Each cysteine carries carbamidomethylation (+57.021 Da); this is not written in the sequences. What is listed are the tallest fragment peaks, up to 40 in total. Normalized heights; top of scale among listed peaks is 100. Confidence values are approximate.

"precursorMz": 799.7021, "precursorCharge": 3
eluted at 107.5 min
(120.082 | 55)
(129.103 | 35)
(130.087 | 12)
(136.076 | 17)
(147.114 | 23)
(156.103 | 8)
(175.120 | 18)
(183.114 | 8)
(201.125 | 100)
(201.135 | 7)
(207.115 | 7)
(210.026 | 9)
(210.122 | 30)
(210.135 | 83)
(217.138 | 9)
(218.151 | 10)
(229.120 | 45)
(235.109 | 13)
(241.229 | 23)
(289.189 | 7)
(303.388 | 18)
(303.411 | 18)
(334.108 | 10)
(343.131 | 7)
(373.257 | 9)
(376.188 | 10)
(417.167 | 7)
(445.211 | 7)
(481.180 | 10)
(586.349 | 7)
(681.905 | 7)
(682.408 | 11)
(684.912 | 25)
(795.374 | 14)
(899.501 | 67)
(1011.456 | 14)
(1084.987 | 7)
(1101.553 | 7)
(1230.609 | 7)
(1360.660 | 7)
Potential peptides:
  DIFSMDVTEEESDPREVEAAK [90%]
Mods: none
Elemental formula: C100H157N25O41S
Monoisotopic mass: 2396.0690 Da
Error: +6.5 ppm
Intensity explained: 58%
Bond coverage: 9 of 20
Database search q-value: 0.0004
Measured neutral mass: 2396.084 Da
Residues the ladder does not order: D1-I2, S4-V7, T8-E10, S12-D13, P14-E18
Matched peaks:
imm. F	120.082
y1-18	129.103
y1-17	130.087
y1	147.114
a2	201.125
internal-FS-28	207.115
y2	218.151
b2	229.120
internal-FS	235.109
y3	289.189
internal-SMD	334.108
b3	376.188
b4-18	445.211
internal-FSMD	481.180
y14^2	795.374
y8	899.501
y18^2	1011.456
y19^2	1084.987
y10	1101.553
y11	1230.609

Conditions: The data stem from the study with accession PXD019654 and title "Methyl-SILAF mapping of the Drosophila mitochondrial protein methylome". The analysed material came from Drosophila melanogaster. Digestion of the proteins employed trypsin. The fragmentation method was HCD.